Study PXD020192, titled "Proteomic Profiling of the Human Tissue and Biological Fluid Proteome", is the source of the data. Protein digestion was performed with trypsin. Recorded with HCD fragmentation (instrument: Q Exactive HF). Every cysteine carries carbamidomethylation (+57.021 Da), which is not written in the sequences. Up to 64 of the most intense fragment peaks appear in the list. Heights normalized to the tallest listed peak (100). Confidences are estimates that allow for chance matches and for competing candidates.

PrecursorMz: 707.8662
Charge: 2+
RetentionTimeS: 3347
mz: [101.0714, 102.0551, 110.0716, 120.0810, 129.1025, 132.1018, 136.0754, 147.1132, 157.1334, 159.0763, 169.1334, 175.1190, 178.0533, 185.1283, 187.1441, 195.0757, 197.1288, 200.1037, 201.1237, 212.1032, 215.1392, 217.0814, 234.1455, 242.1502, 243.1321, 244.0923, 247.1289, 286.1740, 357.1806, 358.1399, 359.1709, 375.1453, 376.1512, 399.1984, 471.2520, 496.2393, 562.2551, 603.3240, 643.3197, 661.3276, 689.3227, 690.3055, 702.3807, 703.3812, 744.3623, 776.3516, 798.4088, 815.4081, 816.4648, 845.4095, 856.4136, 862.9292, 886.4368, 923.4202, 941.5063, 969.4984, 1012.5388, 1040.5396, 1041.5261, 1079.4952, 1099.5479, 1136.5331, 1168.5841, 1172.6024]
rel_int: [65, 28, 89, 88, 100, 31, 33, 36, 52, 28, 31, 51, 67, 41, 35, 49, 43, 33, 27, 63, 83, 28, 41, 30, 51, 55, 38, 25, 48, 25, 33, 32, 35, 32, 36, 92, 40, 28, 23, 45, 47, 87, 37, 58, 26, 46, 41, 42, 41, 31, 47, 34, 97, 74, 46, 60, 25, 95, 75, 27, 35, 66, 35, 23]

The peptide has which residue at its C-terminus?
Leucine or isoleucine, symbol L/I.

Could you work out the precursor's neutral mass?
The m/z less the proton mass (1.00728), all multiplied by 2, is 1413.718 Da.

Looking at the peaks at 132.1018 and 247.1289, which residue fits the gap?
Gap 115.0271: aspartate (D), residue mass 115.0269.

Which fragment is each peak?
132.1018: y1 +L | 247.1289: y2 +D | 1172.6024: y10 | 243.1321: b2 +LE | 471.2520: b4 +VE | 856.4136: b7 +RDN | 969.4984: b8 +L | 1040.5396: b9 +A | 1168.5841: b10 +Q | 357.1806: y3-H2O | 215.1392: a2 | 941.5063: a8 | 1012.5388: a9 | 101.0714: immonium Q | 102.0551: immonium E

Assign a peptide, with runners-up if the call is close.
LEVERDNLAQDL
How sure: near certain, 99%

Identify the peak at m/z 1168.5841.
That peak, m/z 1168.5841, is b10: the first 10 residues (LEVERDNLAQ), charge 1+.

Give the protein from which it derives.
Glial fibrillary acidic protein (GFAP, P14136), residues 137 to 148.

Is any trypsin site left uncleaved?
Missed sites: 1, after R5.

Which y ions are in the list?
y1, y2 and y10.